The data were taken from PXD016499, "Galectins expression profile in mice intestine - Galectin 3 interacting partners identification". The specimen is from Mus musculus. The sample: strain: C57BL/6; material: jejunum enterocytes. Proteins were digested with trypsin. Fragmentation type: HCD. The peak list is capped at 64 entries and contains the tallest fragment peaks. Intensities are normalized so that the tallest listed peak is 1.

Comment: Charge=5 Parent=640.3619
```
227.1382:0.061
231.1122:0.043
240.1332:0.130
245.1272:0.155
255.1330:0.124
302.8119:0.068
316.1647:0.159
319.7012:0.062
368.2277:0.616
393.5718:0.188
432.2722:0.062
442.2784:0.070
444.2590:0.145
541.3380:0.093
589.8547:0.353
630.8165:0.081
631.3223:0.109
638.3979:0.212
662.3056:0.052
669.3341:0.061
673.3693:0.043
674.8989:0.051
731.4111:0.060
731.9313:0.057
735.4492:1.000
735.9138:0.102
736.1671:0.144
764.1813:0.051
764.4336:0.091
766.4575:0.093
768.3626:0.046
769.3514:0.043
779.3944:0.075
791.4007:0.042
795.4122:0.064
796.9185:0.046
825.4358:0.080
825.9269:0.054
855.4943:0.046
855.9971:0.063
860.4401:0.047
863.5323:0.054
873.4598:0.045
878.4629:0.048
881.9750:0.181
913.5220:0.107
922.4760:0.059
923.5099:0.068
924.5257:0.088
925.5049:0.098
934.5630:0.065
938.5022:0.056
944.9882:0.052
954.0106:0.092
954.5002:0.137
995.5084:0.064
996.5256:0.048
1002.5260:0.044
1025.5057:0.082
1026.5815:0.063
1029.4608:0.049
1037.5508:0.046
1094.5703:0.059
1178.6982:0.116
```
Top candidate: GSLVHVKDTDIAVH(+15.99)TFLGIPFAKPPVGPLR
Assignment confidence: 0.20
Not ruled out: GSLVH(+15.99)VKDTDIAVHTFLGIPFAKPPVGPLR 0.20
The site of the modification is ambiguous.
Precursor neutral mass: 3196.773 Da
Annotation (best match): 442.2784 is y4, 541.3380 is y5, 638.3979 is y6, 319.7012 is y6(2+), 735.4492 is y7, 368.2277 is y7(2+), 863.5323 is y8, 432.2722 is y8(2+), 934.5630 is y9, 1178.6982 is y11, 589.8547 is y11(2+), 393.5718 is y11(3+), 674.8989 is y13(2+), 855.4943 is y16(2+), 795.4122 is b15(2+), 925.5049 is b17(2+), 954.0106 is b18(2+), 938.5022 is b27(3+), 923.5099 is y17-NH3(2+), 240.1332 is b3-H2O, 860.4401 is b16-NH3(2+), 944.9882 is b18-H2O(2+), 245.1272 is int PF, 316.1647 is int PFA, 444.2590 is int PFAK, 855.9971 is y16(2+) M+1